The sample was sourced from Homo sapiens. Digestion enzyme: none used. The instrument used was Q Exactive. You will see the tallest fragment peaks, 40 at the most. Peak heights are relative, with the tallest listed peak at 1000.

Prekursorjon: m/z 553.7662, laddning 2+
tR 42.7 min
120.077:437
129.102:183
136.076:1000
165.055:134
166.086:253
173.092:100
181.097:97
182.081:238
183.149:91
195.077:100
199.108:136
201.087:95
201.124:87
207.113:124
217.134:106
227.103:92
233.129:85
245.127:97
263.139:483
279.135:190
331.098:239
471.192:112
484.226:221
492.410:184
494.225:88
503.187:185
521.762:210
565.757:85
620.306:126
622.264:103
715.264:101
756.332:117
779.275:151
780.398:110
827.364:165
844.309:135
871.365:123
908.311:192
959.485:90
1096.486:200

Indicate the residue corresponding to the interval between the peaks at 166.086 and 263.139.
They sit 97.053 apart, and that matches proline (P) (residue mass 97.053).

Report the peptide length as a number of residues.
The peptide has 9 residues.

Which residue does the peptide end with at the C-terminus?
It is phenylalanine (F).

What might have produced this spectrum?
M[Oxidation]PELKDNPF - 99%

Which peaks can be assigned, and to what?
y1 (166.086) | b2-CH4SO (181.097) | y2-H2O (245.127) | y2 (263.139) | precursor-CH4SO^2 (521.762) | y5 (620.306) | b7-NH3 (827.364) | y8 (959.485)